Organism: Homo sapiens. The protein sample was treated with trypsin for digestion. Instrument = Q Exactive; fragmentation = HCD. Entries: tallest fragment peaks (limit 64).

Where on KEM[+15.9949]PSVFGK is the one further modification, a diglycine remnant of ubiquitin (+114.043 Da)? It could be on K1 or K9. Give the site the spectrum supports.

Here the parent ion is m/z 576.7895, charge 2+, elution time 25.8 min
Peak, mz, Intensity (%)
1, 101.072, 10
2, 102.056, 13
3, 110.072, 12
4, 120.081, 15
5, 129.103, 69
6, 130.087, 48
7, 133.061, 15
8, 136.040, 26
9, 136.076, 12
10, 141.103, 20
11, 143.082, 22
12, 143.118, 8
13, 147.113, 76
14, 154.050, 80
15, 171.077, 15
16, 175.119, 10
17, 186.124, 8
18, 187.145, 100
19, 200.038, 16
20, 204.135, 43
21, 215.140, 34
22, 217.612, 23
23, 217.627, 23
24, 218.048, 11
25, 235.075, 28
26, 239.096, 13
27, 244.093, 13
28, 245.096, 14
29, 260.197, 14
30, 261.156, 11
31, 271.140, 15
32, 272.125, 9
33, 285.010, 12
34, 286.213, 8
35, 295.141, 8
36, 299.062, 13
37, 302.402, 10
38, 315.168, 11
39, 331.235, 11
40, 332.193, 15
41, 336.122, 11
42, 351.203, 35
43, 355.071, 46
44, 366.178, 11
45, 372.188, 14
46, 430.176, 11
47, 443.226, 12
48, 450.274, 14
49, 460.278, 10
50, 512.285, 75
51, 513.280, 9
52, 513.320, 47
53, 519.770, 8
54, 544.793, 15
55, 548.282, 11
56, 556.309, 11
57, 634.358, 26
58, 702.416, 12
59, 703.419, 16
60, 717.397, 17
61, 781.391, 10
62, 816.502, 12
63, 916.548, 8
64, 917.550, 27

The modification is placed on K1, which gives K[+114.0429]EM[+15.9949]PSVFGK. K1, not K9, is consistent with y1+ at 147.113, y2+ at 204.135 and y3+ at 351.203.

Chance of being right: 0.99
Marked peaks: 147.113 y1+, 204.135 y2+, 351.203 y3+, 450.274 y4+, 634.358 y6+, 781.391 y7+, 372.188 b2+, 129.103 y1-H2O+, 130.087 y1-NH3+, 186.124 y2-H2O+, 717.397 y7-CH4SO+, 544.793 precursor-CH4SO++, 102.056 immonium E, 120.081 immonium F